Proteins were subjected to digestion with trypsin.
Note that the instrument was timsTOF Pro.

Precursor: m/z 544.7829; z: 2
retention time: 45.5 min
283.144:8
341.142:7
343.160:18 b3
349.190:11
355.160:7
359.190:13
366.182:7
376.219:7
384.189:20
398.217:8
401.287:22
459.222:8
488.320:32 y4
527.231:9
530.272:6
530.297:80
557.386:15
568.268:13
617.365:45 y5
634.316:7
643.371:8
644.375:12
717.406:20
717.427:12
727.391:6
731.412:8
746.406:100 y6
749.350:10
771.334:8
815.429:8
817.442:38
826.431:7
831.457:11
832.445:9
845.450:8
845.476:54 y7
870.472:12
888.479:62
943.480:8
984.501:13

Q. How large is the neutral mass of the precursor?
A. 1087.551 Da; that is (m/z − 1.00728) times 2.

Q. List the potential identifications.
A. NEVEETIVR (prob. 0.99)

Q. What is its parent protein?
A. Chromatin structure-remodeling complex subunit snf21 (snf21, Q9UTN6), residues 10 to 18.

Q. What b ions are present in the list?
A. b3.

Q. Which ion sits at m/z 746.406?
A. The ion y6 accounts for m/z 746.406: the last 6 residues (EETIVR), charge 1+.